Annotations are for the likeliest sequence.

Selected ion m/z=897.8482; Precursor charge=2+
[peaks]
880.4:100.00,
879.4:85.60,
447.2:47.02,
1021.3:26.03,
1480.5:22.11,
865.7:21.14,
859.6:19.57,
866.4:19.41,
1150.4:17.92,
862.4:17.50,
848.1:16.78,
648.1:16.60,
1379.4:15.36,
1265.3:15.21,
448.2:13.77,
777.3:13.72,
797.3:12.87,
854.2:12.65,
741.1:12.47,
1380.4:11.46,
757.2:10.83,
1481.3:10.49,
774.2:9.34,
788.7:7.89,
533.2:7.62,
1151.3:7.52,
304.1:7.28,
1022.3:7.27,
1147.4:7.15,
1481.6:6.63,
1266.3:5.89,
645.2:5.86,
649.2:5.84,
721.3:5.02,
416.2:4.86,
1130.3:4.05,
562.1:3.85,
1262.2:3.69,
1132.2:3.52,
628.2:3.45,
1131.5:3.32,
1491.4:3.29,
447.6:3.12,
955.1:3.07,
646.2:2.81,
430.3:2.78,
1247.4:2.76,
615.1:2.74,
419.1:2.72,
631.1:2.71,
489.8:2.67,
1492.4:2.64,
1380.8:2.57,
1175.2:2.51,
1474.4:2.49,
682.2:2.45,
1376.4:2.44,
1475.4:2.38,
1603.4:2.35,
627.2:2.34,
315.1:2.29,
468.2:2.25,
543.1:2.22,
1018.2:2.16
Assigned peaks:
304.1	y2
419.1	y3
533.2	y4
648.1	y5
777.3	y6
1021.3	y8
1150.4	y9
1265.3	y10
1379.4	y11
1480.5	y12
741.1	y12(2+)
797.3	y13(2+)
854.2	y14(2+)
315.1	b3
416.2	b4
645.2	b6
774.2	b7
1018.2	b9
1147.4	b10
1376.4	b12
1491.4	b13
631.1	y5-NH3
1247.4	y10-H2O
627.2	b6-H2O
628.2	b6-NH3
757.2	b7-NH3
1130.3	b10-NH3
1474.4	b13-NH3
1603.4	b14-NH3
646.2	b6 M+1
649.2	y5 M+1
1022.3	y8 M+1
1131.5	b10-NH3 M+1
1151.3	y9 M+1
1266.3	y10 M+1
1380.4	y11 M+1
1475.4	b13-NH3 M+1
1481.3	y12 M+1
1492.4	b13 M+1
Best hit: SNITNDEEDEDNDER [very high, 99%]
Modified residues: none
Bonds covered: 12 of 14
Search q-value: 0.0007
Source protein: General transcription and DNA repair factor IIH subunit TFB1 (TFB1, P32776)
Taxon: Saccharomyces cerevisiae
Measured neutral mass: 1793.682 Da
Order not shown by the fragments: E8-D9, E14-R15

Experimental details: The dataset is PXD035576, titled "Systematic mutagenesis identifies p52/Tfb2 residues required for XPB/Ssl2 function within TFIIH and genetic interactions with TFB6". The sample under study is from Saccharomyces cerevisiae. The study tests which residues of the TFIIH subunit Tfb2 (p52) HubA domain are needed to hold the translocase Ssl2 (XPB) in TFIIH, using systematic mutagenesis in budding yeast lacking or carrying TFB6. The proteins underwent trypsin digestion. The mass spectrometer used for acquisition was Orbitrap Eclipse. MS2 resolution: low (0.5 m/z tolerance).